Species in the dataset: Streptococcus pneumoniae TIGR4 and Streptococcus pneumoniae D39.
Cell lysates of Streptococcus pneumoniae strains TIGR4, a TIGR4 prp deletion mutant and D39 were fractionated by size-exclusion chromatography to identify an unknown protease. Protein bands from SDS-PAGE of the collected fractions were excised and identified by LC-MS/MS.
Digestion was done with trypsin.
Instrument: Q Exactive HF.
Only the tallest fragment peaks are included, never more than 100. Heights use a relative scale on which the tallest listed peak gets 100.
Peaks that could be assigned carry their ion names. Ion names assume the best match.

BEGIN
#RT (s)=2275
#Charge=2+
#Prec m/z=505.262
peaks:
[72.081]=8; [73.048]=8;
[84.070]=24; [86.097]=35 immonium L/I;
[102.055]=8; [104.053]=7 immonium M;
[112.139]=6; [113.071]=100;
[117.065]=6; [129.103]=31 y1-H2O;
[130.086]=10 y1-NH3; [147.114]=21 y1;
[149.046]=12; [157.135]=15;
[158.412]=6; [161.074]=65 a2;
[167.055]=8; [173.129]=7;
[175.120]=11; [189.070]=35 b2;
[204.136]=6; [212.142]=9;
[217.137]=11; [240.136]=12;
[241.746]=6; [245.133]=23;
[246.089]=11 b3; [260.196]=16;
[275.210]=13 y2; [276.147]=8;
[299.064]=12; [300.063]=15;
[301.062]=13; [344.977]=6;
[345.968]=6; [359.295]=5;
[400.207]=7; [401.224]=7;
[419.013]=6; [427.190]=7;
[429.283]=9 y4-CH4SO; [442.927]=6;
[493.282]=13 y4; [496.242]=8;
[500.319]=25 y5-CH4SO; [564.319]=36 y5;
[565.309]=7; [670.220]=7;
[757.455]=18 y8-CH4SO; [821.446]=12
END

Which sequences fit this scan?
1) GMGSIAAM[Oxidation]KK, 99%

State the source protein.
Inosine-5'-monophosphate dehydrogenase (guaB, A0A0H2ZNT2, Streptococcus pneumoniae), residues 392 to 401.